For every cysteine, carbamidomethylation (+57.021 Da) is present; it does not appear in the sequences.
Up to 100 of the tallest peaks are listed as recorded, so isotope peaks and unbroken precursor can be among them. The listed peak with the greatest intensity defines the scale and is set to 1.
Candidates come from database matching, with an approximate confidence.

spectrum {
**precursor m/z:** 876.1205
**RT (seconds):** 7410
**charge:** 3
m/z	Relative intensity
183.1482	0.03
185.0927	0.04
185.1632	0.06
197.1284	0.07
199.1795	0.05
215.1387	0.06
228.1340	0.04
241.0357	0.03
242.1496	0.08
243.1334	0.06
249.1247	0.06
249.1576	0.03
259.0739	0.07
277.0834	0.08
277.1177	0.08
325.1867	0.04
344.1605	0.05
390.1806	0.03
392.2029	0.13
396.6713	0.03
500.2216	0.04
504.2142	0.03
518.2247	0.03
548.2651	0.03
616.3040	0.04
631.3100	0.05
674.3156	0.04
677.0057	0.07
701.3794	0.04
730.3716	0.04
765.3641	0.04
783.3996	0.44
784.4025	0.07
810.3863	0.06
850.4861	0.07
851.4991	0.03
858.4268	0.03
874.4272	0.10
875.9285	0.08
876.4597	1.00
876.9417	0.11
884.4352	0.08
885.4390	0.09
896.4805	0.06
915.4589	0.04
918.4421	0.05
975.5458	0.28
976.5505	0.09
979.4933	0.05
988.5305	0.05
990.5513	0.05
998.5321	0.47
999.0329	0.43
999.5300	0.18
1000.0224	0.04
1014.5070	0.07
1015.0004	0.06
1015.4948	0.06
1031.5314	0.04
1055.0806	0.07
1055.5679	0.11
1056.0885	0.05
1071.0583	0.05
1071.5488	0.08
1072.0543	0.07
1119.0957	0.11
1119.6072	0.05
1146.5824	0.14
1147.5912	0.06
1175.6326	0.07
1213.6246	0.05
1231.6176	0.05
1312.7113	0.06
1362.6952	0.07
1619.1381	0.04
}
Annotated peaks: b2-18 259.0739, b2 277.0834, b4-18 500.2216, b4 518.2247, internal PSNFLG 616.3040, b5 631.3100, y6 701.3794, y18^2 998.5321, y18^2 M+1 999.0329, y18^2 M+2 999.5300, y9-18 1031.5314, y19^2 1055.0806, y20^2 1119.0957, y20^2 M+1 1119.6072, y10 1146.5824, y10 M+1 1147.5912, y21^2 1175.6326
Assignment: EM(ox)IQLPGTRPILDPSNFLGLQDR
Reliability: 0.60
Observed mass: 2625.340 Da

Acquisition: Species of origin: Cricetulus griseus. Conditions of this sample: strain: CHO-K1 (monoclonal antibody producing); material: cells; medium: SFM-II; treatment: 37 °C (no shift). Protein cleavage by trypsin. Setup: Orbitrap Eclipse, HCD.